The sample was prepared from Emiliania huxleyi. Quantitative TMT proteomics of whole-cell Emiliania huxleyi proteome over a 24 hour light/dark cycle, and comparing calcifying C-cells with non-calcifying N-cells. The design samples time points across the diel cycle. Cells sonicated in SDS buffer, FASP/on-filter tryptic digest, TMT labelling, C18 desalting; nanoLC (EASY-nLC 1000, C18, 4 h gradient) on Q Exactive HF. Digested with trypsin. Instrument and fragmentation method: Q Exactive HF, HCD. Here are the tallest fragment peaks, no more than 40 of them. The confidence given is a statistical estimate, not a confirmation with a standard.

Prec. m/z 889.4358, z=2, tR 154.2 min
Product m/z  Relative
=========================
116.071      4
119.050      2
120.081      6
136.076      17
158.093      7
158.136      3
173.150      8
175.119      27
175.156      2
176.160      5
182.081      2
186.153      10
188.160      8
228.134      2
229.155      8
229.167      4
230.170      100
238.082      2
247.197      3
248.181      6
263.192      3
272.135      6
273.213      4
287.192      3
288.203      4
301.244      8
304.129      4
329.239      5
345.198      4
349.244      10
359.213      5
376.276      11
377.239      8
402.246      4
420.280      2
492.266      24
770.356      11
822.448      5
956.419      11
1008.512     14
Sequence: [+229.1629]-FDYDGEYGTVLNR (confidence 99%)
Modifications: a TMT 6/10/11-plex tag on the N-terminus; Precursor mass error: +2.7 ppm; Bonds covered: 6 of 12; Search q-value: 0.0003; From protein: Sulfolipid biosynthesis protein (SQD1, R1D6P9); Organism: Emiliania huxleyi; Residues whose order the peaks leave open: Y3-D4, G5-E6, Y7-V10, L11-N12
Peaks accounted for:
imm(F) 120.081
imm(Y) 136.076
y1-NH3 158.093
y1 175.119
internal-LN 228.134
intact tag 230.170
y2-NH3 272.135
a1 349.244
b1 377.239
y3 402.246
b2 492.266
b4 770.356
y7 822.448
b6 956.419
y9 1008.512